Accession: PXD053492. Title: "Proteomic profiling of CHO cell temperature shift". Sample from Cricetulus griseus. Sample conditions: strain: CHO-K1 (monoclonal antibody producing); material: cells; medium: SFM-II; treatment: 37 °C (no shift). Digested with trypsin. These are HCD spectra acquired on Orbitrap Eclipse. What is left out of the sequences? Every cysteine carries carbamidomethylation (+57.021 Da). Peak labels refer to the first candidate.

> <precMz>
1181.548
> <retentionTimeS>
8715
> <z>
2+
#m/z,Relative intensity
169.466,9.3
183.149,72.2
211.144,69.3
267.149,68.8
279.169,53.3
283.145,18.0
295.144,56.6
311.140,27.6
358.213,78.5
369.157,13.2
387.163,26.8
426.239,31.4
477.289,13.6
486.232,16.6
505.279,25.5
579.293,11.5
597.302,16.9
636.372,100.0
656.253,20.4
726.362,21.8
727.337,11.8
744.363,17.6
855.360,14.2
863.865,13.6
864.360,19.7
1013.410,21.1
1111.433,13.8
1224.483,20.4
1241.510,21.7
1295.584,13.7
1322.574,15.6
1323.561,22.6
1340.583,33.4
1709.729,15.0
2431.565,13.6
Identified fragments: y5+ at 636.372, PIF internal at 358.213, y2+ at 279.169, b11+ at 1340.583, y3+ at 426.239, b2+ at 311.140, GNNT internal at 387.163, PIFF internal at 505.279, b11-NH3+ at 1323.561, b10+ at 1241.510, b8+ at 1013.410, b5+ at 656.253, b10-NH3+ at 1224.483, a2+ at 283.145, b11-H2O+ at 1322.574, b15-NH3+ at 1709.729
Best match: FYTEDGNWDLVGNNTPIFFI
P(correct): 0.90
Next best: none
Modifications: none
Theoretical neutral mass: 2361.0954 Da
Intensity explained: 52%
Neutral mass: 2361.081 Da
Cleavage: one end was not made by the enzyme